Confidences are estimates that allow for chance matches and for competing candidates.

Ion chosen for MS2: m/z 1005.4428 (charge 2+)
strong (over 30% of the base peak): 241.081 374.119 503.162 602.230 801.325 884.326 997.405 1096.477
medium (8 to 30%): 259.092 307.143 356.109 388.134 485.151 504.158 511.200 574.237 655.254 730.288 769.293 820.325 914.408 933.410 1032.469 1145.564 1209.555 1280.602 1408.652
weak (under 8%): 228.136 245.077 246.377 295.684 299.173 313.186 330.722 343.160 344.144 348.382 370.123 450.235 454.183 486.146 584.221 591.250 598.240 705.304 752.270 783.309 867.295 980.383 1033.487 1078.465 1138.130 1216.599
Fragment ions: 228.14 -> int(VQ) | 241.08 -> b2-18 | 245.08 -> int(ED) | 259.09 -> b2 | 299.17 -> int(VQA) | 307.14 -> y2 | 313.19 -> int(QAL) | 343.16 -> int(DVQ) | 344.14 -> int(EDV) | 356.11 -> int(EED-18) | 370.12 -> b3-18 | 374.12 -> int(EED) | 388.13 -> b3 | 454.18 -> y3 | 485.15 -> b4-18 | 503.16 -> b4 | 511.20 -> y4 | 574.24 -> a5 | 584.22 -> b5-18 | 591.25 -> y6-64 | 602.23 -> b5 | 655.25 -> y6 | 730.29 -> b6 | 752.27 -> y7-17 | 769.29 -> y7 | 783.31 -> b7-18 | 801.33 -> b7 | 820.33 -> y8-64 | 867.30 -> y8-17 | 884.33 -> y8 | 914.41 -> b8 | 933.41 -> y9-64 | 980.38 -> y9-17 | 997.41 -> y9 | 1078.47 -> y10-18 | 1096.48 -> y10 | 1145.56 -> y11-64 | 1209.56 -> y11 | 1216.60 -> y12-64 | 1280.60 -> y12 | 1408.65 -> y13
Sequence: (+42.01)-SEEDVQALVIDNGSGM(+15.99)C(+57.02)K
P(correct): 0.99
Elemental formula: C80H132N22O34S2 | Calculated mass: 2008.8718 Da | Precursor error: -0.4 ppm | Matched intensity: 92% | Bond coverage: 14 of 17 | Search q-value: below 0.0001 | Precursor neutral mass: 2008.871 Da | Order taken from the database: S1-E2, G13-S14, C17-K18

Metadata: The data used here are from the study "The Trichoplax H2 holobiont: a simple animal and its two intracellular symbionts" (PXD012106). Organism: Trichoplax sp. H2. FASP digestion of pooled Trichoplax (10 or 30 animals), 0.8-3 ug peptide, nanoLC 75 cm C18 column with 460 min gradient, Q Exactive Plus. Experimental condition: material: whole animals. The digest was prepared with trypsin. These are HCD spectra.